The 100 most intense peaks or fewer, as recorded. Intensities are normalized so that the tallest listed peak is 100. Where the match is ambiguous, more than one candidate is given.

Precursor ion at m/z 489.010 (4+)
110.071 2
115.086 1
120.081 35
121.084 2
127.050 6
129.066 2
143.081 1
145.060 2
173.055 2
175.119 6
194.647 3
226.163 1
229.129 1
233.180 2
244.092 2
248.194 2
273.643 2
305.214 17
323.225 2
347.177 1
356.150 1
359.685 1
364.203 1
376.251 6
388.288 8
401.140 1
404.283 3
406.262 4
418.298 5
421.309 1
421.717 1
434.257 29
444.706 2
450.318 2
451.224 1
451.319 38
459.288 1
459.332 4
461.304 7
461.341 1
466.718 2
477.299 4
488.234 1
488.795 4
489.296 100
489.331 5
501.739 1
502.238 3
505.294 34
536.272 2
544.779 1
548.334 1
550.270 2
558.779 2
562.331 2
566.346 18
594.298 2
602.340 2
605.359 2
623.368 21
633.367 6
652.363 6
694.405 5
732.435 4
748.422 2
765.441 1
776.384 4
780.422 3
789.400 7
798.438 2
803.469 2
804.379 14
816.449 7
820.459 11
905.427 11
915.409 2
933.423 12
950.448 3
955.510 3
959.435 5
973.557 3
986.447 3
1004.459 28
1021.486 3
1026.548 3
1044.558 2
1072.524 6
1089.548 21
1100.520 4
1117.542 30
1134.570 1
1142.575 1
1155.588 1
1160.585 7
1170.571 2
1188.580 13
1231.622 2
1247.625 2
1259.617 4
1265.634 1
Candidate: (tmtpro)-EAFQEALAAAGDK(tmtpro) with an aluminium ion in place of three protons (+23.958 Da) (unlocalised)
Estimated confidence: 90%
From protein: Thioredoxin (Txn, P10639)
Observed mass: 1952.011 Da
Peaks accounted for: internal AA-28 at 115.086, imm F at 120.081, imm F+i at 121.084, internal AG at 129.066, internal AA at 143.081, internal GD-28 at 145.060, internal GD at 173.055, y1^2 at 226.163, internal AGD at 244.092, whole tag at 305.214, a1 at 406.262, b1 at 434.257, y1 at 451.319, a2 at 477.299, b2 at 505.294, y2-18 at 548.334, y2 at 566.346, y3-18 at 605.359, y3 at 623.368, b3 at 652.363, y4 at 694.405, y5-17 at 748.422, y5 at 765.441, b4 at 780.422, a5 at 905.427, b5-18 at 915.409, b5 at 933.423, b6-18 at 986.447, b6 at 1004.459, a7 at 1089.548, b7-17 at 1100.520, b7 at 1117.542, y9-18 at 1155.588, a8 at 1160.585, b8-18 at 1170.571, b8 at 1188.580, a9 at 1231.622, b9 at 1259.617

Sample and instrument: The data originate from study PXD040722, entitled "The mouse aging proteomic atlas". The sample originates from Mus musculus. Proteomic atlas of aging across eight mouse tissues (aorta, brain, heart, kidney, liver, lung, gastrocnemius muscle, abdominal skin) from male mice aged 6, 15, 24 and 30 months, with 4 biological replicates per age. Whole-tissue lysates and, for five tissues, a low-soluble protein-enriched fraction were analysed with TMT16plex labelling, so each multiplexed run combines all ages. Sample details: strain: C57BL/6J; genotype: wild type; mixed in run: ages 6, 15, 24 and 30 months. Cleaved with trypsin. Note that the instrument was Orbitrap Fusion Lumos.